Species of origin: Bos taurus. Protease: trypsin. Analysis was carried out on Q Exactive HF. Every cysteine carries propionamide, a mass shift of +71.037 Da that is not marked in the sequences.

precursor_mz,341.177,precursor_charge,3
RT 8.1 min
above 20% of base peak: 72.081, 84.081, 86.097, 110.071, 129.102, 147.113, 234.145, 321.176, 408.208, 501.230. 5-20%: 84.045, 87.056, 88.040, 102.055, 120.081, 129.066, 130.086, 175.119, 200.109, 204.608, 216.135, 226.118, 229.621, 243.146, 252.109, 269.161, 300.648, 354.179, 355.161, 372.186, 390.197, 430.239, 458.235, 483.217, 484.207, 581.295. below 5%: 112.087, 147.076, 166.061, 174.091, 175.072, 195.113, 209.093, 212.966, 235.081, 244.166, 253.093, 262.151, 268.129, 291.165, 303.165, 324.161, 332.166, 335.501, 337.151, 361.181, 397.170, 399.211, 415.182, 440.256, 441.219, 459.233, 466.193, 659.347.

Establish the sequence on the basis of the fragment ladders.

The precursor at m/z 341.177, charge 3+, has a neutral mass of 1020.509 Da.

y series from the C-terminal end, starting value H2O + H+ (19.018):
y1 147.113: +128.095 = K
y2 234.145: +87.032 = S
y3 321.176: +87.031 = S
y4 408.208: +87.032 = S
Subtracting the last y ion from MH+: 613.31 = residues not identified by this step

b ladder from the N-terminus, baseline proton = 1.007:
b2 243.146: +242.139 = a gap consistent with E + L/I, or K + N
b3 372.186: +129.040 = E
b4 501.230: +129.044 = E

The complement of y 408.208 lies 113.09 from b 501.230: L/I

Combined: <gap 242.139>EELSSSK. These steps give only the mass of each gap. L is written for L/I.

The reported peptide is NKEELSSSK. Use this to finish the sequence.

NK accounts for the 242.139 gap (calc. 242.138).
Peptide mass: 1020.509 Da (calculated).

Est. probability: 99%
Peaks accounted for: immonium E-H2O at 84.045, immonium K-NH3 at 84.081, immonium L/I at 86.097, a1 at 87.056, immonium E at 102.055, y1-H2O at 129.102, y1-NH3 at 130.086, internal-SS-CO at 147.076, y1 at 147.113, internal-SS at 175.072, y4(2+) at 204.608, y2-H2O at 216.135, b2-NH3 at 226.118, y2 at 234.145, b2 at 243.146, y3-H2O at 303.165, y3 at 321.176, parent-NH3(3+) at 335.501, b3-H2O at 354.179, b3-NH3 at 355.161, b3 at 372.186, y7(2+) at 390.197, y4 at 408.208, b4-H2O at 483.217, b4-NH3 at 484.207, b4 at 501.230